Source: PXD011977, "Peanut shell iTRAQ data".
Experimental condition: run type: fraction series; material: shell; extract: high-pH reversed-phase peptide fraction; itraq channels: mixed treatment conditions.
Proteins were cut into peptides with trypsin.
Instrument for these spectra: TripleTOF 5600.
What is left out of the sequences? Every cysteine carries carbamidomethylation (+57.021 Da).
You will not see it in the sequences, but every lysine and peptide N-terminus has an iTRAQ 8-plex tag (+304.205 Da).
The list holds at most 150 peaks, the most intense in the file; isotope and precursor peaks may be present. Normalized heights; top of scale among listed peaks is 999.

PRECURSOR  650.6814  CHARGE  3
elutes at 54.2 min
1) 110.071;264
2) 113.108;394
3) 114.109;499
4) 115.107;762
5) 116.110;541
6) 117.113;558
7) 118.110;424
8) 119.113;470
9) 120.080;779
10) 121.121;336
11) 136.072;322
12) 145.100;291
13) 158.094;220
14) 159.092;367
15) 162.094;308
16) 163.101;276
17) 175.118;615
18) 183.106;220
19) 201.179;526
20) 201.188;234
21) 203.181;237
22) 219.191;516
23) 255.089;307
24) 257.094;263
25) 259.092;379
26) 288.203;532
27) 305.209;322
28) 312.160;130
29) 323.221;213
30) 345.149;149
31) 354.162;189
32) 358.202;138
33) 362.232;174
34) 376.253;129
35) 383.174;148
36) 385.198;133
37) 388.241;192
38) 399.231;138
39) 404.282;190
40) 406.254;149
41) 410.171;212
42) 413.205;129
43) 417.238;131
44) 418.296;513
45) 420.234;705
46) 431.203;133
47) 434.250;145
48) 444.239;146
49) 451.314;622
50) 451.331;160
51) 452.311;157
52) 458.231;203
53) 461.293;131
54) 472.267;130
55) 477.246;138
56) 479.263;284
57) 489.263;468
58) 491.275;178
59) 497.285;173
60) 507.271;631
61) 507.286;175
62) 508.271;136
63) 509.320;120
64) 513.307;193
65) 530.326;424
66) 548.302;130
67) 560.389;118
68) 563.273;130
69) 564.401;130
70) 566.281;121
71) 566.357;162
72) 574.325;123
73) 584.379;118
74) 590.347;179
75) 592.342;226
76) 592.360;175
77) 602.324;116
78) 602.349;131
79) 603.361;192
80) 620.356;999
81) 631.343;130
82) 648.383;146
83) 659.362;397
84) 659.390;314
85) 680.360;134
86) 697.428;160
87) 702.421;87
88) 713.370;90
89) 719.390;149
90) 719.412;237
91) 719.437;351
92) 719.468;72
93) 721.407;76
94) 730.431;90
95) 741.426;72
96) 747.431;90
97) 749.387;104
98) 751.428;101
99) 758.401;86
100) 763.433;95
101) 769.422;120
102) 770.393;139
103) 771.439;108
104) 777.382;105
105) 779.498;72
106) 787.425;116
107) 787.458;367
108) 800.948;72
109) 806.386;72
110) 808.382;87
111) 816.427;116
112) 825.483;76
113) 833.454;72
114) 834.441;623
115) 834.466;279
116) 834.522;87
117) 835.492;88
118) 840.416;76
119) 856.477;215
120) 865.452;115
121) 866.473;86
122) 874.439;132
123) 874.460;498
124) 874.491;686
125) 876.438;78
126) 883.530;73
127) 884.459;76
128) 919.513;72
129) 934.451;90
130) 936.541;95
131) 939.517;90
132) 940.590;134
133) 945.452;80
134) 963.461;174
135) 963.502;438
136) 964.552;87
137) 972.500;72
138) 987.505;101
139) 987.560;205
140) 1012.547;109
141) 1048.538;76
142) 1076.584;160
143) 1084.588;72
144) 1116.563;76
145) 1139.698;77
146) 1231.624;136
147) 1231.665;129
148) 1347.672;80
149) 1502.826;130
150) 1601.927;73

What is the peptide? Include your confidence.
{"DSLVDELSQELELR": "almost certain, 99%"}

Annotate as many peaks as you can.
tag reporter at 113.11 | tag reporter at 114.11 | tag reporter at 115.11 | tag reporter at 116.11 | tag reporter at 117.11 | tag reporter at 118.11 | tag reporter at 119.11 | tag reporter at 121.12 | y1-NH3 at 158.09 | y1 at 175.12 | y2 at 288.20 | y3-H2O at 399.23 | y3 at 417.24 | b1 at 420.23 | b2-H2O at 489.26 | b2 at 507.27 | b2 isotope at 508.27 | y4-NH3 at 513.31 | y4 at 530.33 | a3 at 592.36 | b3-H2O at 602.35 | b3 at 620.36 | y5 at 659.36 | y12-H2O²⁺ at 713.37 | b4 at 719.41 | y6-H2O at 769.42 | y6-NH3 at 770.39 | y6 at 787.43 | b5-H2O at 816.43 | b5 at 834.44 | y7 at 874.46 | b6 at 963.50 | y8 at 987.56 | b7 at 1076.58 | y10 at 1231.62

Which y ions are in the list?
y1, y2, y3, y4, y5, y6, y7, y8 and y10.

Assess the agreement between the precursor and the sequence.
Error -1.9 ppm vs. calculated m/z 650.6826.

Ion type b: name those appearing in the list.
b1, b2, b3, b4, b5, b6 and b7.